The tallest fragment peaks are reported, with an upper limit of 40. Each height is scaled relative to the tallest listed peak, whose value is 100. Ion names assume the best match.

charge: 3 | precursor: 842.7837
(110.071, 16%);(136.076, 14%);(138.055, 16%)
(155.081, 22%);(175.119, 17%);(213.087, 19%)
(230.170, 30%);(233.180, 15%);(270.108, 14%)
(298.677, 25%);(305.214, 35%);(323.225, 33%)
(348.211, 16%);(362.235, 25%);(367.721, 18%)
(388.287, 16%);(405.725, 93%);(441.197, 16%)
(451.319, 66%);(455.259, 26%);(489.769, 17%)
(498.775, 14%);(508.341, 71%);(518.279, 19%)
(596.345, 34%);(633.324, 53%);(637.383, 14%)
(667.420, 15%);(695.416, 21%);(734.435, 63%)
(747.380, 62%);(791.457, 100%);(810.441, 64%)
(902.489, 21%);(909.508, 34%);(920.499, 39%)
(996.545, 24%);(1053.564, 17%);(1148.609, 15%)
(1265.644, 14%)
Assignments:
y(1) 451.319
y(2) 508.341
y(3) 637.383
y(4) 734.435
y(4)(2+) 367.721
y(5) 791.457
y(6) 920.499
y(8) 1148.609
b(1) 362.235
b(3) 596.345
b(3)(2+) 298.677
b(4) 695.416
b(4)(2+) 348.211
b(5) 810.441
b(5)(2+) 405.725
b(6) 909.508
b(6)(2+) 455.259
b(7) 996.545
b(7)(2+) 498.775
b(8) 1053.564
b(10) 1265.644
b(10)(2+) 633.324
b(12)(2+) 747.380
y(6)-H2O 902.489
b(7)-H2O(2+) 489.769
b(8)-H2O(2+) 518.279
a(4) 667.420
internal GP 155.081
internal PD 213.087
internal GPD 270.108
internal PDID 441.197
immonium H 110.071
tag ion 305.214
Candidate: (+304.21)-GPHVDVSGPDIDIEGPEGK(+304.21) (prob. 0.99)
Modifications: a TMTpro tag on the N-terminus and a TMTpro tag on K19 | Elemental formula: C98[13C]14H178N24[15N]4O37 | Monoisotopic mass: 2525.3259 Da | Error: +1.3 ppm | Intensity explained: 89% | Observed mass: 2525.329 Da | Order not fixed by the main ion series: P2-H3, P9-D10

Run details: Sample organism: Homo sapiens. Proteins were proteolysed with trypsin. Note that the data were acquired on Orbitrap Exploris 480 with HCD fragmentation.